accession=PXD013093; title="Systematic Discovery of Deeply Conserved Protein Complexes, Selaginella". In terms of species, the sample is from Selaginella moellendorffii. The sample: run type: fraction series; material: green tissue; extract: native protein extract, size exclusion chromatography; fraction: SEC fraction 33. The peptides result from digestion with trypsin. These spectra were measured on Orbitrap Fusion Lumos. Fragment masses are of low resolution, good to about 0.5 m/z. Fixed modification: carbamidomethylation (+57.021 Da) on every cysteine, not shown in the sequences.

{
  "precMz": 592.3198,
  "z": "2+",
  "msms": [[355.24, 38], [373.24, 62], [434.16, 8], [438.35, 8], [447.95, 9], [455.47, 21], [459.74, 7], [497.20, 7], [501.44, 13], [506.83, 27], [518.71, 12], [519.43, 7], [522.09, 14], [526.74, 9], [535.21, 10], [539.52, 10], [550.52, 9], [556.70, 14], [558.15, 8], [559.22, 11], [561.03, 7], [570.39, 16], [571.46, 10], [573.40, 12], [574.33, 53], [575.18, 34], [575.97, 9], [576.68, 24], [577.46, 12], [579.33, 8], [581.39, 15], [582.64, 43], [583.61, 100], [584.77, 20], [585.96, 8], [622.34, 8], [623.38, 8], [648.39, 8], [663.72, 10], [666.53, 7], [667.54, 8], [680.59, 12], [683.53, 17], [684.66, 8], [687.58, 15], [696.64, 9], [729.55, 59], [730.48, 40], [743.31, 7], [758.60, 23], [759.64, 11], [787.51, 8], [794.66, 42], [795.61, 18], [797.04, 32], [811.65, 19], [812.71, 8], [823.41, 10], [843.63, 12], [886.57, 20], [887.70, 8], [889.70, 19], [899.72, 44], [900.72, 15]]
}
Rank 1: GNLGIDLQPEK
Match confidence: 99%
Precursor error: +0.5 ppm | Explained intensity: 34% | Cleavages seen: 5 of 10 | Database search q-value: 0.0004 | Stretches of unproven order: G1-L3, G4-I5, P9-K11
Peak assignments: 373.24 -> y(3) | 438.35 -> b(5)-NH3 | 455.47 -> b(5) | 501.44 -> y(4) | 570.39 -> b(6) | 583.61 -> precursor-H2O++ | 666.53 -> b(7)-NH3 | 683.53 -> b(7) | 684.66 -> b(7) M+1 | 729.55 -> y(6) | 811.65 -> b(8) | 812.71 -> b(8) M+1 | 899.72 -> y(8) | 900.72 -> y(8) M+1